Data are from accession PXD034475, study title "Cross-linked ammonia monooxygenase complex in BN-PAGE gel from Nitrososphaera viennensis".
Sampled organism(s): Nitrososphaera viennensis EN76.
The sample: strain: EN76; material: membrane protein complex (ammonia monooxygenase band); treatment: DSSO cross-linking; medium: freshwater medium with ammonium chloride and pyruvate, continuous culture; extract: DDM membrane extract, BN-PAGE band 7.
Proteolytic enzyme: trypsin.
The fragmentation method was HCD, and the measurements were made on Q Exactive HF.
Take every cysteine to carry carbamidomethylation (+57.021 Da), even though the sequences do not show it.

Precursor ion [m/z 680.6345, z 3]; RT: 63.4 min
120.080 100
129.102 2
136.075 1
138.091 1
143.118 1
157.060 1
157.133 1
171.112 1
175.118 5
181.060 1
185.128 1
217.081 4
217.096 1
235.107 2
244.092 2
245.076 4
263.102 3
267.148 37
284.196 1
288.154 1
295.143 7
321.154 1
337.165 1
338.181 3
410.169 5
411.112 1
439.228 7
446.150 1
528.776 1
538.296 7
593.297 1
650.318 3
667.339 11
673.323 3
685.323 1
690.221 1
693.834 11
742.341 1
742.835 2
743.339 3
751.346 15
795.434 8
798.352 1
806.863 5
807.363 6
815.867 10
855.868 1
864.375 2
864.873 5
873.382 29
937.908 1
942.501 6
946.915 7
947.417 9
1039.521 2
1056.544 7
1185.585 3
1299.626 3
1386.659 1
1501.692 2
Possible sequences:
1. FFDEN[Deamidated]SNENFKEVTYR (confidence 0.99)
Modifications: deamidation on N5
Chemical formula: C91H126N22O32
Theoretical neutral mass: 2038.8909 Da
Matched intensity: 94%
Protein's organism: Nitrososphaera viennensis
Residues whose order the peaks leave open: none
Peak annotations:
175.118  y1+
338.181  y2+
439.228  y3+
538.296  y4+
667.339  y5+
795.434  y6+
942.501  y7+
1056.544  y8+
528.776  y8++
1185.585  y9+
593.297  y9++
1299.626  y10+
650.318  y10++
1386.659  y11+
693.834  y11++
1501.692  y12+
751.346  y12++
815.867  y13++
873.382  y14++
946.915  y15++
295.143  b2+
410.169  b3+
321.154  y2-NH3+
1039.521  y8-NH3+
685.323  y11-NH3++
742.341  y12-H2O++
742.835  y12-NH3++
806.863  y13-H2O++
864.375  y14-H2O++
864.873  y14-NH3++
937.908  y15-H2O++
267.148  a2+
217.081  internal DE-CO
235.107  internal FD-CO
244.092  internal NE
245.076  internal DE
263.102  internal FD
446.150  internal EN[Deamidated]SN
120.080  immonium F
136.075  immonium Y
743.339  y12-NH3++ isotope
807.363  y13-H2O++ isotope
947.417  y15++ isotope